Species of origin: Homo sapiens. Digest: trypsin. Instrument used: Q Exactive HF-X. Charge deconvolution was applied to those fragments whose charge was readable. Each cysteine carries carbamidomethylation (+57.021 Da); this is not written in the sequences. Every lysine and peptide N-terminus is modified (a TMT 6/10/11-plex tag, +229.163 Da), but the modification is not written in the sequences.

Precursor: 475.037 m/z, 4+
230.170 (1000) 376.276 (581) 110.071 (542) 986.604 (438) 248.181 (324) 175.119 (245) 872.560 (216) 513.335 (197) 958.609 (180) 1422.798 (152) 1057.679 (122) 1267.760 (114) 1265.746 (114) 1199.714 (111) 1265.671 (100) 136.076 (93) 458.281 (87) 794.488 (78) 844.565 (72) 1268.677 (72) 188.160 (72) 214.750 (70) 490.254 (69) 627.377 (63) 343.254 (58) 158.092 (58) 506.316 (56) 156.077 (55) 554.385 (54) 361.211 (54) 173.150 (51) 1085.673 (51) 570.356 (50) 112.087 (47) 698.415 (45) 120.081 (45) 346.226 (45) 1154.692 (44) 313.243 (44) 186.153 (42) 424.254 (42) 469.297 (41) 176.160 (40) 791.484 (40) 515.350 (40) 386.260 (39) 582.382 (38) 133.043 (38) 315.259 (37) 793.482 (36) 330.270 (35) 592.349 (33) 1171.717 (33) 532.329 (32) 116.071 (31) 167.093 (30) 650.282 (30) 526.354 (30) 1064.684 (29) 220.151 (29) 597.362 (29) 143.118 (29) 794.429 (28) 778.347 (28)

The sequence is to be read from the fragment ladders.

The precursor has m/z 475.037 and charge 4+, which gives a neutral mass of 1896.119 Da.

The y ions, taken from the C-terminus, build up from water plus a proton (19.018):
y1 376.276: +357.258 = K(+229.16)
y2 513.335: +137.059 = H
y3 570.356: +57.021 = G
y4 627.377: +57.021 = G
y5 698.415: +71.038 = A
Subtract the last y ion from the whole peptide (MH+): 1198.71 = a stretch that the mass alone does not identify

b fragments, read from the N-terminus, starting with one proton (1.007):
b1 343.254: +342.247 = L/I with the terminal +229.16
b2 458.281: +115.027 = D
b4 872.560: +414.279 = maybe G + K(+229.16); order not shown
b5 986.604: +114.044 = N
b6 1085.673: +99.069 = V
b7 1199.714: +114.041 = N

So far the sequence reads LD<414.279>NVNAGGHK, with masses in place of the unread parts. Mass does not tell L from I, so L stands for either.

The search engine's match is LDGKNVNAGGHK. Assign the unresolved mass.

GK[+229.1629] weighs 414.279, for the gap of 414.279.
The peptide's calculated mass is 1896.115 Da.

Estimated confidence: 0.99
Fragment matches: 110.071 is imm H, 230.170 is tag ion, 315.259 is a1, 343.254 is b1, 376.276 is y1, 458.281 is b2, 513.335 is y2, 570.356 is y3, 627.377 is y4, 698.415 is y5, 844.565 is a4, 872.560 is b4, 958.609 is a5, 986.604 is b5, 1057.679 is a6, 1085.673 is b6, 1171.717 is a7, 1199.714 is b7